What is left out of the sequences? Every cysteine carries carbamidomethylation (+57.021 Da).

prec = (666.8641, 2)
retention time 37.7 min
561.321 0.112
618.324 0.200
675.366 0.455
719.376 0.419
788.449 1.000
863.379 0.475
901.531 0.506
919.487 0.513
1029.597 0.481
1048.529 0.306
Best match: GVM[Oxidation]QILNCVIR[Methyl]
Chance of being right: 85%
Alternative assignments: n/a
Mods: oxidation on M3 and methylation on R11
Elemental formula: C56H101N17O16S2
Precursor error: +6.2 ppm
Neutral mass: 1331.714 Da
Stretches of unproven order: G1-M3, C8-R11
Identified fragments: 561.321 y4, 675.366 y5, 788.449 y6, 901.531 y7, 1029.597 y8

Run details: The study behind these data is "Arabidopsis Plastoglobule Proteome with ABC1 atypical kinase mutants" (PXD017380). In terms of species, the sample is from Arabidopsis thaliana. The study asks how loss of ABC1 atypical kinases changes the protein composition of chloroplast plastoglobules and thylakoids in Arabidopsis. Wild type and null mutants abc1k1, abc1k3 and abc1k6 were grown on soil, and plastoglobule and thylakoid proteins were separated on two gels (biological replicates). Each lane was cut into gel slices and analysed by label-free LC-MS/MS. Digestion protease: trypsin. Run on Q Exactive.